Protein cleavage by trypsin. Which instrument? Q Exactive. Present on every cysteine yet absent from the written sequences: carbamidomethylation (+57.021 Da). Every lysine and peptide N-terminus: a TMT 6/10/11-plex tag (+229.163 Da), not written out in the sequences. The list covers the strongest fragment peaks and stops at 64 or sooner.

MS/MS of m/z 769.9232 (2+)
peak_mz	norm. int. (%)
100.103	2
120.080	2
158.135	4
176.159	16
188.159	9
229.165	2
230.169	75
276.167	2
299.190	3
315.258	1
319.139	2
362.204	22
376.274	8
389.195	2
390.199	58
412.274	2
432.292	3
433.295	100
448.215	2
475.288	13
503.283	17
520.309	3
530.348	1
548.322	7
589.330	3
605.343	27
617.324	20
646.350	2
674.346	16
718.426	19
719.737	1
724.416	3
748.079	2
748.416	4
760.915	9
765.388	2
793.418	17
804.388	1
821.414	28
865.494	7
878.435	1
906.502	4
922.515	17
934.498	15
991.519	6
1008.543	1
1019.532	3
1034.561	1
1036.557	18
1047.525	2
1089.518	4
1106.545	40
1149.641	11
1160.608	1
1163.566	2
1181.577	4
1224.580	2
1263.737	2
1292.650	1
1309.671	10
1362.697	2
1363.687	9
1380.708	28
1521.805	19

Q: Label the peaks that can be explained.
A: y1 (376.27); y2 (433.30); y3 (548.32); y4 (605.34); y5 (718.43); y6 (865.49); y7 (922.52); y8 (1036.56); y9 (1149.64); b1 (390.20); b2 (503.28); b3 (617.32); b4 (674.35); b5 (821.41); b6 (934.50); b7 (991.52); b8 (1106.55); b9 (1163.57); y8-NH3 (1019.53); b5-NH3 (804.39); b8-NH3 (1089.52); a1 (362.20); a2 (475.29); a3 (589.33); a4 (646.35); a5 (793.42); a6 (906.50); prec-H2O++ (760.92); internal NGF (319.14); Imm-F (120.08); intact tag (230.17)

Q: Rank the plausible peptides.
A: CINGFLGDGK
Match confidence: high, 99%

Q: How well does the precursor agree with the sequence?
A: The expected m/z is 769.9237, making the error -0.6 ppm.

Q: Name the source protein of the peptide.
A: EGF-like domain-containing protein (NEMVEDRAFT_v1g80370, A7RGE4), residues 610 to 619.

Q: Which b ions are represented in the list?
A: b1, b2, b3, b4, b5, b6, b7, b8 and b9.

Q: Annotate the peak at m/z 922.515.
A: The peak at m/z 922.515 is y7: the last 7 residues (GFLGDGK), charge 1+.